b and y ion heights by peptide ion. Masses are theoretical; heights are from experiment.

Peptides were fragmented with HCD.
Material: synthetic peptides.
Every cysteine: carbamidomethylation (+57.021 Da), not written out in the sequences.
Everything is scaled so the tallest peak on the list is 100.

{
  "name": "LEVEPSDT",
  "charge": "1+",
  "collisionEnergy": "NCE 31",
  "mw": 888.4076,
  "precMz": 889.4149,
  "peaks": [[120.07,2,"y1"],[235.09,4,"y2"],[243.13,30,"b2"],[322.12,7,"y3"],[342.20,15,"b3"],[419.18,100,"y4"],[471.24,7,"b4"],[548.22,5,"y5"],[770.36,1,"b7"]]
}

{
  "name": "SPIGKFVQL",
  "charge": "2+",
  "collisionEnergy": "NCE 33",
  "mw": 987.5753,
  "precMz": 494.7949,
  "peaks": [[132.10,33,"y1"],[185.09,87,"b2"],[242.15,44,"b5²⁺"],[260.16,23,"y2"],[298.18,19,"b3"],[355.20,7,"b4"],[359.23,6,"y3"],[365.22,4,"b7²⁺"],[429.25,5,"b8²⁺"],[451.28,49,"y8²⁺"],[483.29,17,"b5"],[506.30,4,"y4"],[630.36,27,"b6"],[634.39,10,"y5"],[691.41,100,"y6"],[729.43,37,"b7"],[804.50,58,"y7"],[857.49,15,"b8"],[901.55,2,"y8"]]
}

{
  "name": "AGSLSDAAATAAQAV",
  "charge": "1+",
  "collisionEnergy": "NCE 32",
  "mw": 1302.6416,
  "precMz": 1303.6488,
  "peaks": [[216.10,17,"b3"],[317.18,19,"y3"],[531.24,39,"b6"],[602.28,70,"b7"],[673.32,100,"b8"],[744.35,52,"b9"],[845.40,21,"b10"],[916.44,30,"b11"],[987.47,14,"b12"]]
}

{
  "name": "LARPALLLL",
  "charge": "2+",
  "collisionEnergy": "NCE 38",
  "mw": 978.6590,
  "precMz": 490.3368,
  "peaks": [[132.10,21,"y1"],[245.19,20,"y2"],[311.71,2,"b6²⁺"],[341.23,21,"b3"],[368.25,2,"b7²⁺"],[509.32,16,"b5"],[622.40,98,"b6"],[735.49,100,"b7"],[848.57,11,"b8"]]
}

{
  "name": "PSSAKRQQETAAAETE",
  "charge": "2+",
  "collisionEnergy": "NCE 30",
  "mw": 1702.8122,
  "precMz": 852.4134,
  "peaks": [[148.06,9,"y1"],[185.09,9,"b2"],[249.11,35,"y2"],[272.12,5,"b3"],[343.16,5,"b4"],[378.15,4,"y3"],[449.19,4,"y4"],[506.76,3,"b9²⁺"],[520.22,3,"y5"],[557.29,6,"b10²⁺"],[592.80,23,"b11²⁺"],[627.36,4,"b6"],[628.32,54,"b12²⁺"],[663.84,74,"b13²⁺"],[728.36,100,"b14²⁺"],[755.42,3,"b7"],[760.37,5,"y14²⁺"],[778.89,43,"b15²⁺"],[803.89,3,"y15²⁺"],[821.35,10,"y8"],[883.47,8,"b8"],[1012.52,11,"b9"],[1113.56,8,"b10"],[1184.60,15,"b11"],[1233.57,4,"y11"],[1255.64,16,"b12"],[1326.68,11,"b13"],[1455.72,9,"b14"]]
}

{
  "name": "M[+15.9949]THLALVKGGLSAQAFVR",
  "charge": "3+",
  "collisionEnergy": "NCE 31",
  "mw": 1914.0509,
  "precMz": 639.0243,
  "peaks": [[175.12,33,"y1"],[249.09,4,"b2"],[386.15,16,"b3"],[421.26,4,"y3"],[492.29,18,"y4"],[499.23,20,"b4"],[567.32,37,"y11²⁺"],[570.27,27,"b5"],[616.86,4,"y12²⁺"],[620.35,29,"y5"],[673.40,10,"y13²⁺"],[683.35,43,"b6"],[691.39,35,"y6"],[708.92,35,"y14²⁺"],[778.42,82,"y7"],[782.42,39,"b7"],[833.99,14,"y16²⁺"],[891.50,14,"y8"],[948.53,24,"y9"],[1005.55,100,"y10"],[1133.64,14,"y11"]]
}

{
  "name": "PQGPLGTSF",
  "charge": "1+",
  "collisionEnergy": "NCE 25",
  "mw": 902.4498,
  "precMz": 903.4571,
  "peaks": [[226.12,8,"b2"],[253.12,2,"y2"],[283.14,6,"b3"],[380.19,2,"b4"],[411.19,3,"y4"],[493.28,31,"b5"],[524.27,1,"y5"],[550.30,20,"b6"],[621.32,35,"y6"],[651.35,23,"b7"],[678.35,100,"y7"],[738.38,17,"b8"],[806.40,9,"y8"]]
}

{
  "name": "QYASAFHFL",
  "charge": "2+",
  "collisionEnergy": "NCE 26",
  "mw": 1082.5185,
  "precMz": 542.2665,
  "peaks": [[132.10,9,"y1"],[279.17,25,"y2"],[292.13,16,"b2"],[361.19,15,"y6²⁺"],[363.17,14,"b3"],[396.71,18,"y7²⁺"],[416.23,29,"y3"],[476.72,16,"b8²⁺"],[563.30,42,"y4"],[634.33,74,"y5"],[721.37,100,"y6"],[792.40,96,"y7"],[955.47,16,"y8"]]
}

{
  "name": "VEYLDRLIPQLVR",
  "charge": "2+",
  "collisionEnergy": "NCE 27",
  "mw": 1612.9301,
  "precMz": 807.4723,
  "peaks": [[175.12,28,"y1"],[229.12,3,"b2"],[392.18,2,"b3"],[497.83,97,"y8²⁺"],[555.34,3,"y9²⁺"],[612.38,28,"y5"],[693.42,100,"y11²⁺"],[725.47,9,"y6"],[776.39,7,"b6"],[838.55,10,"y7"],[889.48,2,"b7"],[1002.56,27,"b8"],[1439.83,13,"b12"]]
}

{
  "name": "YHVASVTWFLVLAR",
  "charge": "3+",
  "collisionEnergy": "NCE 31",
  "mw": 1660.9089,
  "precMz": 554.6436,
  "peaks": [[175.12,13,"y1"],[246.16,13,"y2"],[301.13,15,"b2"],[359.24,38,"y3"],[400.20,14,"b3"],[458.31,92,"y4"],[471.24,8,"b4"],[472.73,2,"b8²⁺"],[558.27,8,"b5"],[571.39,100,"y5"],[602.81,2,"b10²⁺"],[657.34,13,"b6"],[718.46,69,"y6"],[758.38,28,"b7"],[904.54,19,"y7"],[944.46,23,"b8"],[1091.53,13,"b9"],[1204.61,3,"b10"]]
}